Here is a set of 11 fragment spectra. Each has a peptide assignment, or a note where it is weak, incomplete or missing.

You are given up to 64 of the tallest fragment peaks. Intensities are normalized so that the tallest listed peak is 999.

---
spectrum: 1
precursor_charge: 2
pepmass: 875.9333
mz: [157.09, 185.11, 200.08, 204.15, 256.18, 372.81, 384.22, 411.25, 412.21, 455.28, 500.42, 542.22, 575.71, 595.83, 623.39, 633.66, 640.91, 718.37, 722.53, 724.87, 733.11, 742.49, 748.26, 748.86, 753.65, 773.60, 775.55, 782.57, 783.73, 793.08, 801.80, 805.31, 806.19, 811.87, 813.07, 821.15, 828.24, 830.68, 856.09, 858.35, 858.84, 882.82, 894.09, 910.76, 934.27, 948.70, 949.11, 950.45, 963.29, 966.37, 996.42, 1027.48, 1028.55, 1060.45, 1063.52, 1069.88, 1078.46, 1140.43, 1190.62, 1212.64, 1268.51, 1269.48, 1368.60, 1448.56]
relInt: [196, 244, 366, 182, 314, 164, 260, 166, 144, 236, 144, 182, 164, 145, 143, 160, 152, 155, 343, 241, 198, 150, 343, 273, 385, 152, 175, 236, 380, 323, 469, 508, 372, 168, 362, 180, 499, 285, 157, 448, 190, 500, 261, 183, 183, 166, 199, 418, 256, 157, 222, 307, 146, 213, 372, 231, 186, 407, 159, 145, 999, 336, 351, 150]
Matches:
#1 AIAQVGAISAGNDEEVGK, carrying a sodium ion in place of a proton (+21.982 Da) at an undetermined site 90%
Protein: Chaperonin GroEL 2 (groEL2, Q10WQ4)
Fragment assignments:
- y13, 1268.51
- y11, 1140.43
- y16++, 783.73
- y15++, 748.26
- y13 iso1, 1269.48
- b3, 256.18
- y10, 1027.48
- b4, 384.22
- b2, 185.11
- a5, 455.28
- a2, 157.09
- y2, 204.15
- b15, 1448.56
- y10 iso1, 1028.55

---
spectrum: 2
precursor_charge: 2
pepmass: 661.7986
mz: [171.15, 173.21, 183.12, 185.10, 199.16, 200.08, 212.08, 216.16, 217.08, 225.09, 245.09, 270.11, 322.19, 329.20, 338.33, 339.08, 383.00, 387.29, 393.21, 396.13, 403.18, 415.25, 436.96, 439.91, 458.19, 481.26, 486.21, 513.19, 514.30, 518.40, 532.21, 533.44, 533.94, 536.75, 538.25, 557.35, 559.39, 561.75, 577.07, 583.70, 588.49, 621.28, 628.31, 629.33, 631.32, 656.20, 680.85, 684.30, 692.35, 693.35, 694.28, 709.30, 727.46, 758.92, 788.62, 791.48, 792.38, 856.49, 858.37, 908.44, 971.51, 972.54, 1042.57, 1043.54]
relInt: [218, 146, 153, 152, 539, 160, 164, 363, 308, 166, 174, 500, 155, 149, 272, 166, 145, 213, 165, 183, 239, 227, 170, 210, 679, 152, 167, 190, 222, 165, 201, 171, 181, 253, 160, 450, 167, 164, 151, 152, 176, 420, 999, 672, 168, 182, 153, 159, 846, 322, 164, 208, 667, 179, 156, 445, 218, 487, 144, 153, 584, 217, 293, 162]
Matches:
#1 N[+0.9840]TADEVAVEAM[+15.9949]R 99%
Modifications: deamidation on N1 and oxidation on M11 | Monoisotopic mass: 1321.5820 Da | Share of listed intensity explained: 26% | Bonds covered: 7 of 11 | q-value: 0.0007 | Protein: D-fructose 1,6-bisphosphatase class 2/sedoheptulose 1,7-bisphosphatase (Tery_0948, Q117I5)
Fragment assignments:
- y6, 692.35
- b2-H2O, 199.16
- b3-H2O, 270.11
- y7, 791.48
- y5, 621.28
- y6 iso1, 693.35
- b4, 403.18
- y7 iso1, 792.38
- b5, 532.21
- b6, 631.32
- y9++, 518.40
- y3, 393.21
- b7-H2O, 684.30
- y2, 322.19

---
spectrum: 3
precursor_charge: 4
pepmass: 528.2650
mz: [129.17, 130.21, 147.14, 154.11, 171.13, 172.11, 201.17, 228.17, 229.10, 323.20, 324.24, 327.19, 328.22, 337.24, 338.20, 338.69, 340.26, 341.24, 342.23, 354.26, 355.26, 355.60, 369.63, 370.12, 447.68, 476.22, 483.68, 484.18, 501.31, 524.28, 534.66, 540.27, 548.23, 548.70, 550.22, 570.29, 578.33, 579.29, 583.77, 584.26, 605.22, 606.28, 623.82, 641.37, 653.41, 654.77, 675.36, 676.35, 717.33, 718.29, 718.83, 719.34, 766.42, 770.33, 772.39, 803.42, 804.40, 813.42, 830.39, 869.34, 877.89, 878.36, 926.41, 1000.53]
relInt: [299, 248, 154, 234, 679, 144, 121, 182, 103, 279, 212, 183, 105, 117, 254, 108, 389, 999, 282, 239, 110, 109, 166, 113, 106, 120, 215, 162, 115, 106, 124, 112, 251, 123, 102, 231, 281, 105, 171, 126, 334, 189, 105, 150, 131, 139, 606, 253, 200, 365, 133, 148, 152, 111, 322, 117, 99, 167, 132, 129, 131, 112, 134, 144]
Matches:
#1 GAVEDVELDEVLKPGFGGIK plus a calcium ion in place of two protons (+37.947 Da), site not determined 90%
Protein: Nitrogenase iron protein (nifH, O34106)
Fragment assignments:
- y7, 675.36
- b13++, 718.29
- b2 or y1-H2O, 129.17
- y6, 578.33
- y7 iso1, 676.35
- b10++, 548.23
- b3, 228.17
- b8, 813.42
- y1, 147.14
- y8, 803.42
- y14++, 770.33
- y6 iso1, 579.29

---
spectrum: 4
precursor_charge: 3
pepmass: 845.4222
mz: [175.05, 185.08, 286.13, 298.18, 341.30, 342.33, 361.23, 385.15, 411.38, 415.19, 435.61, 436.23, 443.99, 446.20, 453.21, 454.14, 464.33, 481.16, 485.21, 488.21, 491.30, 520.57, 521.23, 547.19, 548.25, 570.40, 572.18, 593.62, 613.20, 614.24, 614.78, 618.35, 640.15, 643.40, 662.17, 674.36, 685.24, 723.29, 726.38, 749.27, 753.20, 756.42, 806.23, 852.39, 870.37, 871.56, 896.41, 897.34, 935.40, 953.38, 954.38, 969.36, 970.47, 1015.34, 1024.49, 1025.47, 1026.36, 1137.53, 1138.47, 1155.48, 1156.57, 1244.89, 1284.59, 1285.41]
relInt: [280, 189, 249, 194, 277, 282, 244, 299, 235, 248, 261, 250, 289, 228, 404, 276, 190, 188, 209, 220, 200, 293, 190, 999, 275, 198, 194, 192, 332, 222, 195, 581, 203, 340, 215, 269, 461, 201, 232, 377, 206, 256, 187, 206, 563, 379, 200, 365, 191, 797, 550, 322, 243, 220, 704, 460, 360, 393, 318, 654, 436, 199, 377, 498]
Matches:
#1 IPTADN[+0.9840]ASVVADEILAGFMAGSIDR 90%
Modifications: deamidation on N6 | Monoisotopic mass: 2533.2370 Da | Share of listed intensity explained: 51% | Bonds covered: 13 of 24 | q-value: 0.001 | Protein: ATP synthase gamma chain (atpG, Q112Z7)
Fragment assignments:
- y5, 547.19
- y9, 953.38
- y10, 1024.49
- b12, 1155.48
- y6, 618.35
- b9, 870.37
- y9 iso1, 954.38
- y10 iso1, 1025.47
- b12 iso1, 1156.57
- y11, 1137.53
- b9 iso1, 871.56
- y7, 749.27
- b13, 1284.59
- b6, 613.20
- b10, 969.36
- y11 iso1, 1138.47
- y3-H2O, 385.15
- y1, 175.05
- y5 iso1, 548.25
- b10 iso1, 970.47
- b10++, 485.21
- b8-H2O, 753.20
- b9-H2O, 852.39
- y8, 896.41
- y9-H2O, 935.40

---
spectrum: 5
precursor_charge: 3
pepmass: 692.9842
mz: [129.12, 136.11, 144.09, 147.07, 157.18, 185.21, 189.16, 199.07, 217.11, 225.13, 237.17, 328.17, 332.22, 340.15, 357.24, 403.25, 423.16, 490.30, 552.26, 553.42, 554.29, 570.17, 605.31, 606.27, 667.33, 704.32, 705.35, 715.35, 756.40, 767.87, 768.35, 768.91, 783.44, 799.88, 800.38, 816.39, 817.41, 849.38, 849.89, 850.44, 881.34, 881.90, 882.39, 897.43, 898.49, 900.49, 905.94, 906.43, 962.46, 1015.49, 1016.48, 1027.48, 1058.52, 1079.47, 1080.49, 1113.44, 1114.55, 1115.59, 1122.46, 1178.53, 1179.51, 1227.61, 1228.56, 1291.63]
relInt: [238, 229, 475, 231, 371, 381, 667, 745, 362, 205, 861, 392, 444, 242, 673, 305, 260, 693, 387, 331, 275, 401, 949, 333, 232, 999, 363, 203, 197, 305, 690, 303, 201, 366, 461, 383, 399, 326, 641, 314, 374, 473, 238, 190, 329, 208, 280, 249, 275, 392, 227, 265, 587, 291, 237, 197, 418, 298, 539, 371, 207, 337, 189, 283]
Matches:
#1 DTETSN[+0.9840]HLVDM[+15.9949]IVDSAGQK 80%
Fragment assignments:
- y7, 704.32
- y6, 605.31
- b2-H2O, 199.07
- y5, 490.30
- a2, 189.16
- y3, 332.22
- y8, 817.41
- b3-H2O, 328.17
- y15++, 816.39
- b8-H2O, 881.34
- y11, 1178.53
- y7 iso1, 705.35
- b2, 217.11
- y6 iso1, 606.27
- y4, 403.25
- y10, 1079.47
- y12, 1291.63
- y1-H2O, 129.12
- y10 iso1, 1080.49
- y1, 147.07
- y11 iso1, 1179.51
- y13++, 715.35
- b10, 1113.44

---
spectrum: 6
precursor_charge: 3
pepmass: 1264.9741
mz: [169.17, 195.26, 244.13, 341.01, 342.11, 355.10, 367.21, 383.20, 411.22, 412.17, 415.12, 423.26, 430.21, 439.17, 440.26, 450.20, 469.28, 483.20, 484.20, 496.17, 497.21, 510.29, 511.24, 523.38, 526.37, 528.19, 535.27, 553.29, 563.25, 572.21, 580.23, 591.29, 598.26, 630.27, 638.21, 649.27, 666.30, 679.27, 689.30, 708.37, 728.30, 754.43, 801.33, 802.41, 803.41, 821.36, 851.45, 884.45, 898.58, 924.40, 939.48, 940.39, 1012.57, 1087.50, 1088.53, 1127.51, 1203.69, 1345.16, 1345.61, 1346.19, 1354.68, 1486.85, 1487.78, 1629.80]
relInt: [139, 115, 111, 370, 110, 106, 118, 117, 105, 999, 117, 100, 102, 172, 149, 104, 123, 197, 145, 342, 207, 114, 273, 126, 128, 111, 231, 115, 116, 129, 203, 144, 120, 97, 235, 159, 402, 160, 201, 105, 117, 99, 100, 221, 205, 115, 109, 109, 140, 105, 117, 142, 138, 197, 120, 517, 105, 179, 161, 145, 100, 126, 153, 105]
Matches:
#1 QGN[+0.9840]GAVSVIDYPEGPDGLPVLEVMNITSHLSGGILDK 60%
Fragment assignments:
- b5-NH3, 412.17
- y11, 1127.51
- b13++, 666.30
- b4-NH3, 341.01
- b6-NH3, 511.24
- y8, 802.41
- y7, 689.30
- b11-H2O, 1087.50
- y26++, 1345.16
- b11-H2O iso1, 1088.53
- b7-NH3, 598.26
- y9, 939.48
- b6, 528.19
- y2-H2O, 244.13
- b10-H2O, 924.40
- y13, 1354.68

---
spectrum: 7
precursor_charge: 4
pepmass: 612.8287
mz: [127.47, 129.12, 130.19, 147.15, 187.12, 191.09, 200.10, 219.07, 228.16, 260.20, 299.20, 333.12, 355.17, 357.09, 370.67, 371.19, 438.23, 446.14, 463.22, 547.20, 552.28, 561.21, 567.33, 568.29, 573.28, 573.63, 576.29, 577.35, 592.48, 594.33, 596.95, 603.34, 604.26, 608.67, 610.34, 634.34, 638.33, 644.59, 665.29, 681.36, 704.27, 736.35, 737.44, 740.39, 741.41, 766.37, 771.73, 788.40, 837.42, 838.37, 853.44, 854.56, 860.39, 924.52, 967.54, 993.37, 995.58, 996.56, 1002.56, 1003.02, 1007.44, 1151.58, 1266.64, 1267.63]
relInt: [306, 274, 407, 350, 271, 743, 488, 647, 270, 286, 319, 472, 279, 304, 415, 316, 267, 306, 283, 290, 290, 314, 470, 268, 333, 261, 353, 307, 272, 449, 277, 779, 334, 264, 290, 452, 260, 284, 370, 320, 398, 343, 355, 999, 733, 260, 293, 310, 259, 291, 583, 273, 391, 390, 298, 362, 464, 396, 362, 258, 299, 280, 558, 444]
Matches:
#1 M[+15.9949]ANLATIGSHAVN[+0.9840]GVAALHTELLK 98%
Modifications: oxidation on M1 and deamidation on N13 | Monoisotopic mass: 2447.2842 Da | Share of listed intensity explained: 48% | Bonds covered: 16 of 23 | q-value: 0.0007 | Protein: Alpha-1,4 glucan phosphorylase (Tery_3694, Q10YB9)
Fragment assignments:
- y6, 740.39
- y5, 603.34
- a2, 191.09
- b2, 219.07
- y7, 853.44
- y12, 1266.64
- b3, 333.12
- y9, 995.58
- y12++, 634.34
- y12 iso1, 1267.63
- y6++, 370.67
- y8, 924.52
- y11++, 576.29
- y1, 147.15
- y5 iso1, 604.26
- b8, 788.40
- b4, 446.14
- y2, 260.20
- y8++, 463.22
- y11 or b23++, 1151.58
- y3-H2O, 355.17
- y1-H2O, 129.12
- y7 iso1, 854.56
- y3++, 187.12
- b9++, 438.23
- prec-H2O++++, 608.67
- y17+++, 573.63

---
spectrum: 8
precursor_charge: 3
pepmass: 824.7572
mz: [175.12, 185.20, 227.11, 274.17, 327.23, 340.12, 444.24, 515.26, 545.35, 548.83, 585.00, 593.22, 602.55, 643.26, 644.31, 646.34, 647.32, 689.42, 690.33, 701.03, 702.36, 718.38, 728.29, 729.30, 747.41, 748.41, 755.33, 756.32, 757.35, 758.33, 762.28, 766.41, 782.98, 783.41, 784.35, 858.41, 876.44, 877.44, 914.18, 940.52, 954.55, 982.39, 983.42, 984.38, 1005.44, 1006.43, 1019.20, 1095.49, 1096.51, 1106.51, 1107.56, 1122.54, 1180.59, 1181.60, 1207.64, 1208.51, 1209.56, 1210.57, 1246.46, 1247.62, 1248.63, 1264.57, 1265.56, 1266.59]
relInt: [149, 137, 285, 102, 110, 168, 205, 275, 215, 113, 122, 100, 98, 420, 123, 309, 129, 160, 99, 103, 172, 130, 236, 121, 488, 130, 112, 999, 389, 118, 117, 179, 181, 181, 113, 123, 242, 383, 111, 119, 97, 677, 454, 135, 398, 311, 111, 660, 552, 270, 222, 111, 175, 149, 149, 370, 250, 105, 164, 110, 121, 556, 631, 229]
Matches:
#1 N[+0.9840]RQDQLPELIGTTEETTTGIVR 70%
#2 NRQ[+0.9840]DQLPELIGTTEETTTGIVR 20%
Protein: Adenosylhomocysteinase (ahcY, Q111K6)
Fragment assignments, taking the likeliest candidate:
- b6, 756.32
- b8, 982.39
- b9, 1095.49
- b11, 1265.56
- y12, 1264.57
- b9 iso1, 1096.51
- y7, 747.41
- b8 iso1, 983.42
- b5, 643.26
- y9, 1005.44
- b6 iso1, 757.35
- b10, 1208.51
- y9 iso1, 1006.43
- y6, 646.34
- b4, 515.26
- y10, 1106.51
- b10 iso1, 1209.56
- y8, 876.44
- a6, 728.29
- b11 iso1, 1266.59
- y10 iso1, 1107.56
- y5, 545.35
- y4, 444.24
- a10, 1180.59
- y13++, 689.42
- y1, 175.12
- y11, 1207.64
- y7 iso1, 748.41
- y6 iso1, 647.32
- y8-H2O, 858.41
- b5 iso1, 644.31
- b16++, 914.18
- y2, 274.17

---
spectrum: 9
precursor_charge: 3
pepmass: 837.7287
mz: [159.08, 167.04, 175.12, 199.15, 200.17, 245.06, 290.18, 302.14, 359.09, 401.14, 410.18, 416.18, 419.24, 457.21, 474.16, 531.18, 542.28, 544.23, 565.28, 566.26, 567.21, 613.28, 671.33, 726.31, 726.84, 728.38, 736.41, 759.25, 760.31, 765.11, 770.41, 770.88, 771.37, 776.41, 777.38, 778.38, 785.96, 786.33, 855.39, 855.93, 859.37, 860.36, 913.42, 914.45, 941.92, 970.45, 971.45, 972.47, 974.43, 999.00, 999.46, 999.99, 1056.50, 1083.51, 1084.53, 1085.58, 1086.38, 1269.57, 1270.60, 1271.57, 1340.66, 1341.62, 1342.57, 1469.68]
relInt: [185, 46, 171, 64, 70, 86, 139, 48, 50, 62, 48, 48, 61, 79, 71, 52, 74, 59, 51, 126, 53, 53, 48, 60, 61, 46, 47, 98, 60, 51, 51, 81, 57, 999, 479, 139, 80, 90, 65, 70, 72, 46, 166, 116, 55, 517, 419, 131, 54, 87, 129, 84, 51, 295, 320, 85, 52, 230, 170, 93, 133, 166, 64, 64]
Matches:
#1 VGPM[+15.9949]NN[+0.9840]GDGLAQAWLGHPIFEDR 85%
Modifications: oxidation on M4 and deamidation on N6 | Monoisotopic mass: 2510.1649 Da | Share of listed intensity explained: 57% | Bonds covered: 15 of 22 | Protein: Photosystem II CP47 reaction center protein (psbB, Q10VU0)
Fragment assignments:
- y6, 776.41
- y8, 970.45
- y6 iso1, 777.38
- y9, 1083.51
- y10, 1269.57
- imm. W, 159.08
- y1, 175.12
- y10 iso1, 1270.60
- y7, 913.42
- y2, 290.18
- y11, 1340.66
- y18++, 999.46
- y4, 566.26
- y7 iso1, 914.45
- y13++, 770.88
- y21+++, 785.96
- y7++, 457.21
- y9++, 542.28
- y15++, 855.93
- y3, 419.24
- b15++, 771.37
- y17++, 941.92
- y4 iso1, 567.21
- y11++, 671.33

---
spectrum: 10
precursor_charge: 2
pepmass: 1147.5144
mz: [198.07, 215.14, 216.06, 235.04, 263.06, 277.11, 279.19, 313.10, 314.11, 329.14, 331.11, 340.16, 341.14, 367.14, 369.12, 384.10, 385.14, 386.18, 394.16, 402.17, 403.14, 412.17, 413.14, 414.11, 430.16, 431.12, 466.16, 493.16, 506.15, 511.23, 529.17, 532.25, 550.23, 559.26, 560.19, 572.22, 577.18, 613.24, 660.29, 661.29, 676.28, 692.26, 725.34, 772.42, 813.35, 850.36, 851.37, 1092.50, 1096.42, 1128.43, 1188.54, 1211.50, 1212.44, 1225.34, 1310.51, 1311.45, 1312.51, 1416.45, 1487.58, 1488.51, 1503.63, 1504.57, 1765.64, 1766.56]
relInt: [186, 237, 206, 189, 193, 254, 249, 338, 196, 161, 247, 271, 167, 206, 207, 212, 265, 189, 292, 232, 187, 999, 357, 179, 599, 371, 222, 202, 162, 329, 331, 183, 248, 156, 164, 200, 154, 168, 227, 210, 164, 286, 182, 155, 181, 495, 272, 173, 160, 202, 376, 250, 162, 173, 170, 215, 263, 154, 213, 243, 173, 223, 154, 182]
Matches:
#1 VDNTVFDSNNPLQGTDFEIF and a sodium ion in place of a proton (+21.982 Da), position not fixed by the fragments 90%
Protein: Hemolysin-type calcium-binding region (Tery_2710, Q111C6)
Fragment assignments:
- b4-H2O, 412.17
- y3 or b4, 430.16
- y7, 850.36
- y10, 1188.54
- b4-H2O iso1, 413.14
- b5, 529.17
- b5-H2O, 511.23
- y5, 692.26
- y7 iso1, 851.37
- y2, 279.19
- b2, 215.14
- a4, 402.17
- b2-NH3, 198.07
- y15 iso1, 1766.56
- y13, 1503.63
- y4-NH3, 560.19
- b6, 676.28
- b3, 329.14
- y4-H2O, 559.26
- y4, 577.18
- y15, 1765.64

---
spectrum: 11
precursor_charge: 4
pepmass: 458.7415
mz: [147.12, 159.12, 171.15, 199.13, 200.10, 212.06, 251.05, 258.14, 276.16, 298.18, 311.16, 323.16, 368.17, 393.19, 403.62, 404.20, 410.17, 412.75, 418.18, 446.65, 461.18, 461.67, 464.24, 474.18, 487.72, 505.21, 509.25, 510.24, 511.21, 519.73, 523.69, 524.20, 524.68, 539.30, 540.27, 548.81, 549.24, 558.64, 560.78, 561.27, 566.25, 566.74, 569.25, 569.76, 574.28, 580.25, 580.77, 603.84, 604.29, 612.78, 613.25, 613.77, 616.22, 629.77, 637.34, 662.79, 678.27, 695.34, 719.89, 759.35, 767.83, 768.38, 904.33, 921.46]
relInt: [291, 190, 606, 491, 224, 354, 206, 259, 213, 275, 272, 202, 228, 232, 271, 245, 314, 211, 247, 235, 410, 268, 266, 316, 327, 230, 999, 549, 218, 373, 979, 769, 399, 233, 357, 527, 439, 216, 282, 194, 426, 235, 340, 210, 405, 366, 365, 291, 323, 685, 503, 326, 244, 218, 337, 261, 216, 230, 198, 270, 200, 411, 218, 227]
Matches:
#1 VPTPNVSVVDLVAQVEK plus a calcium ion in place of two protons (+37.947 Da), site not determined 90%
Protein: Glyceraldehyde-3-phosphate dehydrogenase (Tery_4030, Q10XH6)
Fragment assignments:
- b5, 509.25
- b10++, 523.69
- y11++, 612.78
- y14++, 768.38
- y5, 574.28
- y9++, 519.73
- b11++, 580.25
- y10++, 569.25
- y1, 147.12
- b3, 298.18
- y12++, 662.79
- y2-H2O, 258.14
- b7, 695.34
- b12++, 629.77
- b7-NH3, 678.27
- y2, 276.16

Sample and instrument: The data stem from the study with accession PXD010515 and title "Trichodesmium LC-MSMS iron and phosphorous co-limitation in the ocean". Source species: Trichodesmium erythraeum IMS101. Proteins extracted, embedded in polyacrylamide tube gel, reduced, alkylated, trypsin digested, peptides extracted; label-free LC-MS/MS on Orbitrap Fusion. The peptides result from digestion with trypsin. Data acquired on Orbitrap Fusion. Fragment masses are of low resolution, good to about 0.5 m/z.